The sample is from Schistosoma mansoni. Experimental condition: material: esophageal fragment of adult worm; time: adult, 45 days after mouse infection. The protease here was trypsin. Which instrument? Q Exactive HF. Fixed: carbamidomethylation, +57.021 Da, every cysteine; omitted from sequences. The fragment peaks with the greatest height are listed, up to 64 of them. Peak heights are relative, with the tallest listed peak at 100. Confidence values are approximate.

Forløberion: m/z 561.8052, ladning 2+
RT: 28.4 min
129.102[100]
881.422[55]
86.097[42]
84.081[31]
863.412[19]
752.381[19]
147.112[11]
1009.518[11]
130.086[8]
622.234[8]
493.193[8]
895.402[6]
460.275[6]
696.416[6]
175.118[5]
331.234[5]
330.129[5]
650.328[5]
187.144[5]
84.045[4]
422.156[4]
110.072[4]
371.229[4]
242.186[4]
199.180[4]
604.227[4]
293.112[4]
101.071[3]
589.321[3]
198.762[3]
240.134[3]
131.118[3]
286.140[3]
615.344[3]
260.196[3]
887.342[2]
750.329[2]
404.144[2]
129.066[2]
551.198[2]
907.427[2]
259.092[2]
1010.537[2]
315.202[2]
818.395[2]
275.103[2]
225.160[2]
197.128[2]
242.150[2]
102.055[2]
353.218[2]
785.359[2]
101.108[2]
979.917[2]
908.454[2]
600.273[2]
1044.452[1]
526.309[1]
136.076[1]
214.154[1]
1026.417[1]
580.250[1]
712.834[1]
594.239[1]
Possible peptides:
1. LKEYEEAIK, 99%
PTMs: none
Explained intensity: 79%
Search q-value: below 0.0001
Observed mass: 1121.596 Da
Peak assignments: [(147.112, "y1"), (260.196, "y2"), (331.234, "y3"), (460.275, "y4"), (589.321, "y5"), (752.381, "y6"), (881.422, "y7"), (1009.518, "y8"), (242.186, "b2"), (371.229, "b3"), (863.412, "b7"), (129.102, "y1-H2O"), (130.086, "y1-NH3"), (225.160, "b2-NH3"), (353.218, "b3-H2O"), (259.092, "internal-EE"), (275.103, "internal-EY-H2O"), (293.112, "internal-EY"), (330.129, "internal-EEA"), (404.144, "internal-EYE-H2O"), (422.156, "internal-EYE"), (493.193, "internal-YEEA"), (551.198, "internal-EYEE"), (84.045, "imm(E-H2O)"), (84.081, "imm(K-NH3)"), (86.097, "imm(L/I)"), (101.108, "imm(K)"), (102.055, "imm(E)"), (136.076, "imm(Y)")]